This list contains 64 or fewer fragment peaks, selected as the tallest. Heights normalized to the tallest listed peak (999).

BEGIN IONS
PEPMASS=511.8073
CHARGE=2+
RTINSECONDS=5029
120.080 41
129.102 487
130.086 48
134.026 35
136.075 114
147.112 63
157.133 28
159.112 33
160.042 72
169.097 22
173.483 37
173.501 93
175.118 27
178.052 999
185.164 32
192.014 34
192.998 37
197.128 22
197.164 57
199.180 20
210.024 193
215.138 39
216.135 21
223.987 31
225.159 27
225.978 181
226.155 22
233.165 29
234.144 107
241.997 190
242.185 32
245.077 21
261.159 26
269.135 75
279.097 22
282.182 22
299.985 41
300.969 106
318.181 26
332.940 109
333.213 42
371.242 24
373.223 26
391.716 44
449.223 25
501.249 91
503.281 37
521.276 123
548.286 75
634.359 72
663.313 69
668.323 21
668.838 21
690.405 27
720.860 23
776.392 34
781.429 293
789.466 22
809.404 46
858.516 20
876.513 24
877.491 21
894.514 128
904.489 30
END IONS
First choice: KLFIGMVSK
Confidence: secure, 99%
Next best: n/a
Modifications: none; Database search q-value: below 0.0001; Protein: CUGBP Elav-like family member 2 (Celf2, Q9Z0H4); Protein positions: 133-141; Neutral mass: 1021.600 Da; Residues whose order the peaks leave open: G5-M6
Peak annotations: 129.102 is y1-18 | 781.429 is y7 | 894.514 is y8 | 521.276 is y5 | 234.144 is y2 | 634.359 is y6 | 147.112 is y1 | 130.086 is y1-17 | 333.213 is y3 | 120.080 is F immonium | 242.185 is b2 | 690.405 is b6 | 225.159 is b2-17 | 318.181 is internal FIG | 449.223 is internal FIGM | 371.242 is b3-18 | 876.513 is b8 | 789.466 is b7 | 877.491 is y8-17 | 216.135 is y2-18

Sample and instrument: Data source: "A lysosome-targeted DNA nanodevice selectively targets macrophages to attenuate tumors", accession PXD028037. Sample origin: Mus musculus. Cleaved with trypsin. The fragmentation method was HCD, and the measurements were made on Orbitrap Fusion Lumos.